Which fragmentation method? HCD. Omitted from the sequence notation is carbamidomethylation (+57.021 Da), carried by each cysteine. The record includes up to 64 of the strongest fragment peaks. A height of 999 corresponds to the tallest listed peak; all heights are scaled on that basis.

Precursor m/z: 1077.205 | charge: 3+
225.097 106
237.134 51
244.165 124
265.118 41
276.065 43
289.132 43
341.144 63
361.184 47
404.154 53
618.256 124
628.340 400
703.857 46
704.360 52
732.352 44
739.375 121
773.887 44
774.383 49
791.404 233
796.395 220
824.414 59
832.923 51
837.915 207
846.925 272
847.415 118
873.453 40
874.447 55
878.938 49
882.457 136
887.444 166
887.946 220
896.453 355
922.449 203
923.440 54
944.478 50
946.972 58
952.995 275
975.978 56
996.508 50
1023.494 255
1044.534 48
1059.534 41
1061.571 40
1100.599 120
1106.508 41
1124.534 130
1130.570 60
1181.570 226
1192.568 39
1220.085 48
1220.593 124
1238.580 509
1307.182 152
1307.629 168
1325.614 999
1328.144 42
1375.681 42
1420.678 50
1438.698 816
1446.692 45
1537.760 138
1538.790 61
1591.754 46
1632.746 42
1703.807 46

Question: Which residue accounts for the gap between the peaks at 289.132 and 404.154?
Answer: A residue mass of 115.027, that of aspartate (D), matches the observed gap of 115.022.

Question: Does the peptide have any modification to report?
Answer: No.

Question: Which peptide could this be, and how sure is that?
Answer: KCDVDIRKDLYANTVLSGGTTMYPGIADR
Match confidence: secure, 99%

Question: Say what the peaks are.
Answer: [(276.07, "internal-CD"), (289.13, "b2"), (361.18, "y3"), (404.15, "b3"), (618.26, "b5"), (628.34, "y6"), (703.86, "b11 2+"), (704.36, "b11 2+ isotope"), (739.38, "b12 2+"), (774.38, "y7-NH3"), (791.40, "y7"), (796.40, "b13 2+"), (837.92, "b14-H2O 2+"), (846.93, "b14 2+"), (887.44, "b7"), (887.95, "b15-NH3 2+"), (896.45, "b15 2+"), (922.45, "y8"), (944.48, "b16-NH3 2+"), (953.00, "b16 2+"), (996.51, "b17 2+"), (1023.49, "y9"), (1044.53, "b19-H2O 2+"), (1106.51, "y10-H2O"), (1124.53, "y10"), (1130.57, "b9"), (1181.57, "y11"), (1220.09, "b22 2+"), (1220.59, "y12-H2O"), (1238.58, "y12"), (1307.63, "y13-H2O"), (1325.61, "y13"), (1420.68, "y14-H2O"), (1438.70, "y14"), (1537.76, "y15")]